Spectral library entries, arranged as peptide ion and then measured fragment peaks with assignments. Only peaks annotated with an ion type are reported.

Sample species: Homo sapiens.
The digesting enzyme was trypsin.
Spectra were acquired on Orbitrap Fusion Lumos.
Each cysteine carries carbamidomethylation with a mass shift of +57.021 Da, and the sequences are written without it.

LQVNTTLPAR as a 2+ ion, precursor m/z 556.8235
175.119	9	y1
183.149	5	LP-CO internal
200.139	4	QV-CO internal
211.144	2	LP internal
214.119	2	VN internal
214.155	4	a2
216.098	2	NT internal
225.123	18	b2-NH3
228.135	3	QV internal
242.150	65	b2
326.183	6	y3-NH3
341.219	7	b3
343.209	20	y3
456.294	7	y4
491.280	9	y9-H2O++
658.390	20	y6
754.422	4	y7-H2O
755.411	7	y7-NH3
772.433	59	y7
853.486	6	y8-H2O
854.481	9	y8-NH3
871.501	100	y8
982.533	8	y9-NH3
999.554	8	y9
Conf.: firm, 99%

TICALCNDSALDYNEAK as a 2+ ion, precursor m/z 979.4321
187.144	78	a2
201.122	15	y2-NH3
204.080	33	CA-CO internal
215.138	25	b2
218.149	15	y2
232.074	59	CA internal
329.185	10	y3-H2O
345.159	60	ICA internal
375.170	47	b3
390.108	13	CND internal
428.193	35	b4-H2O
444.212	16	y4-NH3
446.205	30	b4
461.236	38	y4
541.278	11	b5-H2O
624.297	61	y5
739.324	63	y6
852.407	50	y7
923.436	25	y8
1010.475	42	y9
1125.502	32	y10
1222.528	17	y11-NH3
1239.542	54	y11
1399.571	100	y12
1512.659	41	y13
1583.705	30	y14
Conf.: firm, 99%

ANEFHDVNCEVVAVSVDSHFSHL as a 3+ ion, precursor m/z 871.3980
171.112	10	VA internal
186.086	12	b2
290.080	14	CE internal
315.130	15	b3
503.258	16	y4
514.743	14	y9++
535.705	10	b9-NH3++
544.214	18	b9++
600.227	17	b10-NH3++
608.738	66	b10++
640.319	12	y5
649.760	16	b11-NH3++
658.273	43	b11++
714.287	18	b6
727.351	31	y6
813.353	39	b7
842.379	44	y7
843.393	17	y15++
927.394	35	b8
941.446	32	y8
1010.465	10	y9-H2O
1028.478	100	y9
1087.426	14	b9
1127.546	66	y10
1198.582	78	y11
1216.464	88	b10
1297.650	45	y12
1315.531	63	b11
1414.598	13	b12
1485.646	21	b13
Conf.: firm, 99%